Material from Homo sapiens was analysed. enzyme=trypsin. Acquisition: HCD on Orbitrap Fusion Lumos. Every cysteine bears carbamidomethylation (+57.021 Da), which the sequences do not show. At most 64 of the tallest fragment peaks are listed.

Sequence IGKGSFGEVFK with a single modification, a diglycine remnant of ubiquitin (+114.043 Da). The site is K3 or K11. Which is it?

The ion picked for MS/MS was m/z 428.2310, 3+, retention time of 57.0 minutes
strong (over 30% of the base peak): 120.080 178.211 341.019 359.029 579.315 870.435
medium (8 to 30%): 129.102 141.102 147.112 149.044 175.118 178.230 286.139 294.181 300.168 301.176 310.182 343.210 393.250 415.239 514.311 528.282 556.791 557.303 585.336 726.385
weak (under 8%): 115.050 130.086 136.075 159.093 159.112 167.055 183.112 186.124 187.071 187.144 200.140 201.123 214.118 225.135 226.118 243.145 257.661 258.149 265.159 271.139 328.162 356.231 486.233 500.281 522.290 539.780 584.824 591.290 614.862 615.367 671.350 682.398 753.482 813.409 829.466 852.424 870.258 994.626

The ions y_2 at 294.181, y_5 at 579.315 and y_8 at 870.435 fit K3 and not K11. The residue carrying it is K3: IGK(+114.04)GSFGEVFK.

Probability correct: 99%
Explained peaks:
579.315  y_5
870.435  y_8
120.080  imm(F)
294.181  y_2
129.102  y_1-H2O
147.112  y_1
393.250  y_3
726.385  y_6
286.139  internal-GEV
557.303  b_5
556.791  y_9 2+
130.086  y_1-NH3
522.290  y_4
852.424  y_8-H2O
813.409  y_7